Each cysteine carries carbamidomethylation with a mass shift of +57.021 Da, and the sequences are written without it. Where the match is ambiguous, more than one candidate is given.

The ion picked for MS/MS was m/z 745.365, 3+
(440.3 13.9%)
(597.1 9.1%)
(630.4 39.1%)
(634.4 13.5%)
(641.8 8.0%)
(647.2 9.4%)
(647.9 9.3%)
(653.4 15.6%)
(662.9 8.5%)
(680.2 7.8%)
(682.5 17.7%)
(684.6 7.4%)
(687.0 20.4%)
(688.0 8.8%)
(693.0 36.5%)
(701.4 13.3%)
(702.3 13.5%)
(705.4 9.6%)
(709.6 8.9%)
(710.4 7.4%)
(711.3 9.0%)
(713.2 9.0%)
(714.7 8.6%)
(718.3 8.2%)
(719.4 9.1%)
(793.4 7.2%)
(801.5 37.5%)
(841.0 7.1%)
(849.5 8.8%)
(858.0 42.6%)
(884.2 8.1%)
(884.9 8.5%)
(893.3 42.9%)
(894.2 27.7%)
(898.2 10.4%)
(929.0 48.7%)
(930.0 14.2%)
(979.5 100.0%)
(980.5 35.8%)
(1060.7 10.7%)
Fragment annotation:
* 440.3 = y4
* 634.4 = y6
* 684.6 = b13-H2O 2+
* 687.0 = y14 2+
* 705.4 = y7
* 719.4 = a7
* 801.5 = y16 2+
* 849.5 = y9
* 858.0 = y17 2+
* 893.3 = y18 2+
* 898.2 = b18 2+
* 929.0 = y19 2+
* 979.5 = y20 2+
Proposed peptide: IYTAALNDR(+10)DQGGGSAGHPASR(+10) (high)
Modifications: a heavy SILAC label on R9 and a heavy SILAC label on R22
Chemical formula: C79[13C]12H144N24[15N]8O33
Monoisotopic mass: 2233.0739 Da
Matched intensity: 50%
Bond coverage: 10 of 21
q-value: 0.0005
Protein: E3 ubiquitin-protein ligase MYCBP2 (MYCBP2, O75592)
Position in protein: 80-101
Protein's organism: Homo sapiens
Measured neutral mass: 2233.073 Da
Residues the ladder does not order: I1-Y2, N7-D8, R9-G13, G14-S15, G17-H18, P19-R22

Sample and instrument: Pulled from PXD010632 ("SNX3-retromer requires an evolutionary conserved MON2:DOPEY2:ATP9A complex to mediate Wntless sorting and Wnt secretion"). Source organism: Homo sapiens. Experimental condition: strain: RPE-1; material: cell lysate; extract: GFP nanotrap immunoprecipitation; silac channels: GFP (light), GFP-SNX3 (medium), GFP-SNX12 (heavy). Protease: trypsin. Instrument = LTQ Orbitrap Velos; fragmentation = CID. Fragment tolerance: 0.5 m/z.